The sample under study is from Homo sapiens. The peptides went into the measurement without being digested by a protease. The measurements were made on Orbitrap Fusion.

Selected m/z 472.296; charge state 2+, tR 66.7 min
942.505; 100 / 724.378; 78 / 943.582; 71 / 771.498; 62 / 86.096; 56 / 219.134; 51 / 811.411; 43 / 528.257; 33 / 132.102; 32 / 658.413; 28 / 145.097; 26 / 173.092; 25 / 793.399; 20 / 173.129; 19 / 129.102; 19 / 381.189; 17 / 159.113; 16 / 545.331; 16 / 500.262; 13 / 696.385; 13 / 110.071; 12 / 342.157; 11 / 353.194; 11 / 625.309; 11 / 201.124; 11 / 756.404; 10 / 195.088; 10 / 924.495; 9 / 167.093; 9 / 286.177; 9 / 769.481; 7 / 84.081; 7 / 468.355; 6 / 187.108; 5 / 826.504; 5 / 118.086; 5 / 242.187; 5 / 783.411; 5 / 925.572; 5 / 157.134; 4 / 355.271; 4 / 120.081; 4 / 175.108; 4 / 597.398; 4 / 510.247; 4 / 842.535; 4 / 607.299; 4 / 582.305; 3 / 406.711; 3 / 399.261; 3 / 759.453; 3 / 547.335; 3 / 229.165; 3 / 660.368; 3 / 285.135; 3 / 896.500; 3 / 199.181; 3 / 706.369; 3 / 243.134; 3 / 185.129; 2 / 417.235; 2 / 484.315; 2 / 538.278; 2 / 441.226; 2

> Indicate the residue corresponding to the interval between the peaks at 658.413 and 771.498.
Delta = 113.085; match: leucine or isoleucine (L/I) (residue mass 113.084).

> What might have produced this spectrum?
TALLKIEGV
Confidence: almost certain
Close rivals: -

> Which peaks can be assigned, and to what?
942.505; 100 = ? / 724.378; 78 = ? / 943.582; 71 = prec+ / 771.498; 62 = y7+ / 86.096; 56 = Imm-L/I / 219.134; 51 = ? / 811.411; 43 = ? / 528.257; 33 = ? / 132.102; 32 = ? / 658.413; 28 = y6+ / 145.097; 26 = a2+ / 173.092; 25 = b2+ / 793.399; 20 = ? / 173.129; 19 = ? / 129.102; 19 = ? / 381.189; 17 = ? / 159.113; 16 = ? / 545.331; 16 = y5+ / 500.262; 13 = ? / 696.385; 13 = ? / 110.071; 12 = ? / 342.157; 11 = ? / 353.194; 11 = ? / 625.309; 11 = ? / 201.124; 11 = ? / 756.404; 10 = ? / 195.088; 10 = ? / 924.495; 9 = ? / 167.093; 9 = ? / 286.177; 9 = b3+ / 769.481; 7 = b7+ / 84.081; 7 = Imm-K-NH3 / 468.355; 6 = int LLKI / 187.108; 5 = ? / 826.504; 5 = b8+ / 118.086; 5 = y1+ / 242.187; 5 = ? / 783.411; 5 = ? / 925.572; 5 = ? / 157.134; 4 = ? / 355.271; 4 = int LLK / 120.081; 4 = ? / 175.108; 4 = y2+ / 597.398; 4 = ? / 510.247; 4 = ? / 842.535; 4 = y8+ / 607.299; 4 = ? / 582.305; 3 = ? / 406.711; 3 = ? / 399.261; 3 = b4+ / 759.453; 3 = ? / 547.335; 3 = ? / 229.165; 3 = ? / 660.368; 3 = ? / 285.135; 3 = ? / 896.500; 3 = ? / 199.181; 3 = ? / 706.369; 3 = ? / 243.134; 3 = ? / 185.129; 2 = ? / 417.235; 2 = y4+ / 484.315; 2 = int LKIE / 538.278; 2 = ? / 441.226; 2 = ?
Further peaks fit a co-eluting peptide: SVGHFPVSI, 2+, precursor 471.76. Ions: 132.102 = y1+; 187.108 = b2+; 219.134 = y2+; 381.189 = b4+; 528.257 = b5+; 625.309 = b6+; 724.378 = b7+; 756.404 = y7+; 811.411 = b8+